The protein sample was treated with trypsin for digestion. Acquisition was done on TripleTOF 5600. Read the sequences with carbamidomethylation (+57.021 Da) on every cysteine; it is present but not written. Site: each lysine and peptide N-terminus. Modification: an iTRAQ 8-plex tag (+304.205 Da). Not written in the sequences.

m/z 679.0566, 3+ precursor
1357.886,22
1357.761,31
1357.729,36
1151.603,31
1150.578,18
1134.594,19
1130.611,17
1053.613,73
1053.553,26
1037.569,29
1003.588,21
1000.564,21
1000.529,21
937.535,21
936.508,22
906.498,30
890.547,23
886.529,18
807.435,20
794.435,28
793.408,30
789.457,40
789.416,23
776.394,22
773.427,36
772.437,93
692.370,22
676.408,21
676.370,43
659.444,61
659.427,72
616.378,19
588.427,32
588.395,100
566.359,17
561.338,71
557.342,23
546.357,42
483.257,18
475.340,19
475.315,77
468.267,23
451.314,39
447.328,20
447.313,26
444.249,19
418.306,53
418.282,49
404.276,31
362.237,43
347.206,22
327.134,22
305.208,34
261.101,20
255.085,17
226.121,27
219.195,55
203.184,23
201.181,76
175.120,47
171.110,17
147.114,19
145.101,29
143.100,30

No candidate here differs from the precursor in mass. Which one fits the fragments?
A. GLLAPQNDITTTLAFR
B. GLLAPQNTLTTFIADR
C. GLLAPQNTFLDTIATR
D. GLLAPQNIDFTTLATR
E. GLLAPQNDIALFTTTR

Which one? C, GLLAPQNTFLDTIATR.

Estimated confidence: 0.99
Ions assigned:
175.120 → y1+
347.206 → y3+
362.237 → b1+
447.328 → a2+
475.315 → b2+
483.257 → y13+++
561.338 → y5+
588.395 → b3+
659.444 → b4+
676.370 → y6+
772.437 → y7-NH3+
789.457 → y7+
936.508 → y8+
1037.569 → y9+
1134.594 → y10-NH3+
1151.603 → y10+